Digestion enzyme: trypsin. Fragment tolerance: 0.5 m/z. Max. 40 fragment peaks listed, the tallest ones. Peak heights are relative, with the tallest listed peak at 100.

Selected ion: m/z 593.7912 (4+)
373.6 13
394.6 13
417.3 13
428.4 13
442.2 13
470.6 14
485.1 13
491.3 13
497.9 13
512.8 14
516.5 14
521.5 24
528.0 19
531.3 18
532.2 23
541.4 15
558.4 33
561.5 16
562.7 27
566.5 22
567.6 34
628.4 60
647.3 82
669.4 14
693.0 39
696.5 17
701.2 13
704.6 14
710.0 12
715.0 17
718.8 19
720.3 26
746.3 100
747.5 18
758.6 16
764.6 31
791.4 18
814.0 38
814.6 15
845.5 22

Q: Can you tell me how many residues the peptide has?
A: It has 20 residues.

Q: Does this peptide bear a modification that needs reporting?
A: Yes, it bears carbamidomethylation on C12.

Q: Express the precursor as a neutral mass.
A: 2371.136 Da = 4 × (m/z − 1.00728).

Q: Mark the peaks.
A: 417.3: y3 +IER; 532.2: y4 +D; 647.3: y5 +D; 746.3: y6 +V; 845.5: y7 +V; 628.4: y16^3; 491.3: b4; 715.0: b12^2; 764.6: b13^2 +V; 814.0: b14^2 +V; 747.5: y6 M+1

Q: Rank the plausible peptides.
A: IFDDAYKSQLSC(cam)VVVDDIER - very high, 99%